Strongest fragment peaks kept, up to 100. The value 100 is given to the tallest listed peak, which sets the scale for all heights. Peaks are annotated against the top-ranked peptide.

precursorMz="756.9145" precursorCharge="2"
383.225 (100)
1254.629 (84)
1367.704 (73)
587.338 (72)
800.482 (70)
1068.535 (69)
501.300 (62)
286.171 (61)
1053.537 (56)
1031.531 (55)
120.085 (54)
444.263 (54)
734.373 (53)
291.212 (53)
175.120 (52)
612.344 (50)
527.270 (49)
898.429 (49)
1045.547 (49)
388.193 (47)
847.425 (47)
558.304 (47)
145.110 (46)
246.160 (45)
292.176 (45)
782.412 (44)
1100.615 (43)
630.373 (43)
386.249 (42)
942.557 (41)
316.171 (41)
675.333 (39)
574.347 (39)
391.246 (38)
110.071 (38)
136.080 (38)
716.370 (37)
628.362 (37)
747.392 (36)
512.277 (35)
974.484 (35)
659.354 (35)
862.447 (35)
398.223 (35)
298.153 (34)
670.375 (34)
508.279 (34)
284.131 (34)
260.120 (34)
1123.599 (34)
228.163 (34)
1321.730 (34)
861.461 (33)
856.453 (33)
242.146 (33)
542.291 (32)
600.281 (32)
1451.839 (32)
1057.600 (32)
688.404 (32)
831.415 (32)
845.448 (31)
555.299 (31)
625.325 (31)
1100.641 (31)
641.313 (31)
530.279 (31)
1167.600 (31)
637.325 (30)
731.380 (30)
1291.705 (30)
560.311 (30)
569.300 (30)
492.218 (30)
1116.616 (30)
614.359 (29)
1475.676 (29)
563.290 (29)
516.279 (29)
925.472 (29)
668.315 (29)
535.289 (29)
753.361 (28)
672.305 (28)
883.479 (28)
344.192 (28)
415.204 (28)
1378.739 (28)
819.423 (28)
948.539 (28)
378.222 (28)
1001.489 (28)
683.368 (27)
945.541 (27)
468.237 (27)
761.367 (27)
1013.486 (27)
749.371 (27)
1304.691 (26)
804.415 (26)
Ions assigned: 286.171: y3, 383.225: y4, 292.176: b1, 391.246: b2, 688.404: b5, 1031.531: b8, 145.110: tag ion
Top candidate: [iTRAQ4plex]-FVPVTIDDVPPAV
Confidence in the match: 0.90
Modified residues: an iTRAQ 4-plex tag on the N-terminus
Precursor mass error: -14.1 ppm
Matched intensity: 10%
Bond coverage: 6 of 12
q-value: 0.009
Protein match: Globin (DN052_02675, A0A2W1KJL1)

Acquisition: organism=Acidithiobacillus ferrooxidans ATCC 53993. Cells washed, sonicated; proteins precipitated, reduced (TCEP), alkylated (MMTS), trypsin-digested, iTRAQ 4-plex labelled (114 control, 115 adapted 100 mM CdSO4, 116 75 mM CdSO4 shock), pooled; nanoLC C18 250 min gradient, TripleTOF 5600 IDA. Recorded for this sample: strain: ATCC 53993; material: cells; itraq mix: control (114), adapted to 100 mM CdSO4 (115), 60 min shock in 75 mM CdSO4 (116). Proteins were proteolysed with trypsin. The instrument in this experiment was TripleTOF 5600.